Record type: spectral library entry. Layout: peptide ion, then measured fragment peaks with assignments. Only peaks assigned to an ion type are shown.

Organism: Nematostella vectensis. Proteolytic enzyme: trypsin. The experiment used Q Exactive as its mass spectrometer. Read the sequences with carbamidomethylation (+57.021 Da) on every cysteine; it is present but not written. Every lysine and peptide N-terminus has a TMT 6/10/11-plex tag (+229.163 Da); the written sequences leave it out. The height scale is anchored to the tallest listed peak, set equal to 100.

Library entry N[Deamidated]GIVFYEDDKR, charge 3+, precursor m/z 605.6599
```text
112.0868 = 5 imm(R-NH3)
120.0805 = 22 imm(F)
136.0752 = 17 imm(Y)
175.1183 = 22 y1
230.1693 = 31 whole tag
402.2171 = 4 b2
487.3050 = 5 a3
515.3005 = 13 b3
515.3488 = 4 y2-NH3
527.7681 = 4 y6(2+)
532.3745 = 100 y2
614.3687 = 19 b4
647.4008 = 28 y3
761.4363 = 14 b5
762.4276 = 9 y4
1168.5685 = 5 b8
1201.6008 = 10 y7
1283.5923 = 8 b9
1300.6653 = 5 y8
1470.7727 = 36 y10
```
Probability correct: 95%

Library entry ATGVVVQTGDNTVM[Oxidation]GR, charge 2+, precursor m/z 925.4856
```text
175.1184 = 26 y1
230.1695 = 87 whole tag
232.1398 = 19 y2
273.2114 = 35 a1
301.2062 = 63 b1
402.2539 = 34 b2
459.2753 = 50 b3
530.3489 = 42 a4
558.3433 = 100 b4
629.3344 = 84 y6-CH4SO
657.4111 = 99 b5
693.3333 = 20 y6
756.4788 = 65 b6
801.3831 = 14 y8-CH4SO
884.5392 = 32 b7
902.4300 = 20 y9-CH4SO
985.5870 = 15 b8
1030.4888 = 30 y10-CH4SO
1129.5544 = 51 y11-CH4SO
1157.6321 = 44 b10
1228.6237 = 41 y12-CH4SO
1271.6764 = 14 b11
1384.7126 = 29 y14-CH4SO
1485.7627 = 42 y15-CH4SO
```
Probability correct: 99%